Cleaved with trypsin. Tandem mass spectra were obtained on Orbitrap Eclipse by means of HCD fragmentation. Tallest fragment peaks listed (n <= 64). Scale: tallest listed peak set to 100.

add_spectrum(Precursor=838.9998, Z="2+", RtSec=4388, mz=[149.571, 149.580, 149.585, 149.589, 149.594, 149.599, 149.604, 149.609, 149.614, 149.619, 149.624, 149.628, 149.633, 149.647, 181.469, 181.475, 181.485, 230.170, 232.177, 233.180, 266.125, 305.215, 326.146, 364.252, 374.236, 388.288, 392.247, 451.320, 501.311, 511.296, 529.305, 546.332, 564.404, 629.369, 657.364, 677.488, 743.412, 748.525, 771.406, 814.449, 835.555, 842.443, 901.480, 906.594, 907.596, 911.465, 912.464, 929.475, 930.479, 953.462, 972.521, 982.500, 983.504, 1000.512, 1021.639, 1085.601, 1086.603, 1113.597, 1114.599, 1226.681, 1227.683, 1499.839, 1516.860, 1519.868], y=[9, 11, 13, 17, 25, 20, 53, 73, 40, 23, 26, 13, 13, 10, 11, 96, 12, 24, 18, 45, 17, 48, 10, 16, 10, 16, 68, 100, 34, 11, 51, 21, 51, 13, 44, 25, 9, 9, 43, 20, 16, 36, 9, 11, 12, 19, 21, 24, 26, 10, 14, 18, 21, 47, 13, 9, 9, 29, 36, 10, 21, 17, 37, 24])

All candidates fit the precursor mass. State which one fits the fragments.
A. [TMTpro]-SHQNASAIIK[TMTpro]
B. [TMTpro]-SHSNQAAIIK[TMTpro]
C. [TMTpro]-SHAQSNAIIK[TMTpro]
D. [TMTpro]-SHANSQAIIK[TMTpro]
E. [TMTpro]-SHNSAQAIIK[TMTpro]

A, namely [TMTpro]-SHQNASAIIK[TMTpro]. Matched fragment ions of the b and y series: 15 for A, 10 for B, 10 for C, 10 for D and 10 for E.

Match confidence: 99%
Peaks accounted for: 451.32: y1, 564.40: y2, 677.49: y3, 748.53: y4, 835.56: y5, 906.59: y6, 392.25: b1, 529.31: b2, 657.36: b3, 771.41: b4, 842.44: b5, 929.48: b6, 1000.51: b7, 1113.60: b8, 1226.68: b9, 511.30: b2-H2O, 911.47: b6-H2O, 982.50: b7-H2O, 364.25: a1, 501.31: a2, 629.37: a3, 743.41: a4, 814.45: a5, 901.48: a6, 972.52: a7, 1085.60: a8, 266.13: internal HQ, 305.22: cleaved tag, 907.60: y6 iso1, 912.46: b6-H2O iso1, 930.48: b6 iso1, 983.50: b7-H2O iso1, 1086.60: a8 iso1, 1114.60: b8 iso1